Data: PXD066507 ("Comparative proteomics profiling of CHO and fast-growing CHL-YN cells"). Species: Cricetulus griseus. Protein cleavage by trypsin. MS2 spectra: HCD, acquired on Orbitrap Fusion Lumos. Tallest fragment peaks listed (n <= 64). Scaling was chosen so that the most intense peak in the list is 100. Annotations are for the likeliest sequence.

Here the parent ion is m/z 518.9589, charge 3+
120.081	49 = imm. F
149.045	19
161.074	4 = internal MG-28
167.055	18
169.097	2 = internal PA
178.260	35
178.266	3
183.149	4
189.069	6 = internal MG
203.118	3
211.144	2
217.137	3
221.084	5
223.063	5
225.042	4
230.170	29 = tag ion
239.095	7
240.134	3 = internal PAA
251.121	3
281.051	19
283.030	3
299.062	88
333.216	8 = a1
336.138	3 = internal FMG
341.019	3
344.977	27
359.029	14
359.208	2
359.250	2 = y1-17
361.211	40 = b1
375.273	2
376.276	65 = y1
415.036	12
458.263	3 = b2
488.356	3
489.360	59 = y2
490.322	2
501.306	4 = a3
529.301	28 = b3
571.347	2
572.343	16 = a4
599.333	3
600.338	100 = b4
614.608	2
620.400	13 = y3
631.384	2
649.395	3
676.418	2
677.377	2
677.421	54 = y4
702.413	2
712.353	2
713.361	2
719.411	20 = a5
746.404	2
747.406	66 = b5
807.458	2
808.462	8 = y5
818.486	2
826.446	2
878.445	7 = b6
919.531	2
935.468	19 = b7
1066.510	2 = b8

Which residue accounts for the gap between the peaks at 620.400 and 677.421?
Subtraction gives 57.021, which matches the residue mass of glycine (G) (57.021).

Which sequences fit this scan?
(tmt)-MPAAFMGMLK(tmt) (99%)

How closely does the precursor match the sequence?
Calculated m/z 518.9585 implies an error of +0.7 ppm.

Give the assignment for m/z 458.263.
What appears at m/z 458.263 is b2, namely the first 2 residues (MP), charge 1+.

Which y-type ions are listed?
y1, y2, y3, y4 and y5.